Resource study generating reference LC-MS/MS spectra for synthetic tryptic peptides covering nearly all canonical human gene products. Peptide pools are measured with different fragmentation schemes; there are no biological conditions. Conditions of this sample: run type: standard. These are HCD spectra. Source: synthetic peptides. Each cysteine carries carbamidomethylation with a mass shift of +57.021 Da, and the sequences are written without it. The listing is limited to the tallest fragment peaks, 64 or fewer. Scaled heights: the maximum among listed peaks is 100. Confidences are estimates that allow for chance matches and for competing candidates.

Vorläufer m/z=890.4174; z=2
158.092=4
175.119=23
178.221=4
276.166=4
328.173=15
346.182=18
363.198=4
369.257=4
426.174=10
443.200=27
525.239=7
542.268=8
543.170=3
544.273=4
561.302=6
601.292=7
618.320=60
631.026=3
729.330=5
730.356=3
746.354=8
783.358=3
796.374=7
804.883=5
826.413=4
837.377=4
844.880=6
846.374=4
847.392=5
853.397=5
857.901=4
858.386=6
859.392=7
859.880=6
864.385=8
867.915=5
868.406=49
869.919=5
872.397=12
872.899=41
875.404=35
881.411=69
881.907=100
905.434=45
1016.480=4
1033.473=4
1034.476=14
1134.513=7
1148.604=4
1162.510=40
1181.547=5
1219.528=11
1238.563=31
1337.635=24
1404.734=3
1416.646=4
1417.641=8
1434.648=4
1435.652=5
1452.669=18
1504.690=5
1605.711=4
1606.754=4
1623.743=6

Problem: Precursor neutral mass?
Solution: It is 1778.820 Da, since (m/z − 1.00728) × 2 gives that value.

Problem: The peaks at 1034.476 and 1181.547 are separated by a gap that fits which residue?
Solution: A residue mass of 147.068, that of phenylalanine (F), matches the observed gap of 147.071.

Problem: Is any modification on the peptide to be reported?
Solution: No reportable modification.

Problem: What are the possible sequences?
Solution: GNRDVGFEGTEGPTSTR
Posterior probability: 99%

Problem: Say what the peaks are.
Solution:
175.119 → y1
276.166 → y2
363.198 → y3
561.302 → y5
618.320 → y6
905.434 → y9
1034.476 → y10
1181.547 → y11
1238.563 → y12
1337.635 → y13
1452.669 → y14
804.883 → y15²⁺
328.173 → b3
443.200 → b4
542.268 → b5
746.354 → b7
875.404 → b8
1033.473 → b10
1162.510 → b11
1219.528 → b12
1417.641 → b14
1605.711 → b16
158.092 → y1-NH3
544.273 → y5-NH3
601.292 → y6-NH3
1434.648 → y14-H2O
796.374 → y15-NH3²⁺
853.397 → y16-NH3²⁺
426.174 → b4-NH3
525.239 → b5-NH3
729.330 → b7-NH3
1134.513 → a11
881.411 → parent-H2O²⁺
881.907 → parent-NH3²⁺
1435.652 → y14-H2O isotope

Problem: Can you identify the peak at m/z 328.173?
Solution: m/z 328.173: b3, the first 3 residues (GNR), charge 1+.

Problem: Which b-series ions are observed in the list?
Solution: b3, b4, b5, b7, b8, b10, b11, b12, b14 and b16.

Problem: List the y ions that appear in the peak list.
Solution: y1, y2, y3, y5, y6, y9, y10, y11, y12, y13, y14 and y15.

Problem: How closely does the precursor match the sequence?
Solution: Compared with the calculated m/z (890.4165), the error amounts to +1.1 ppm.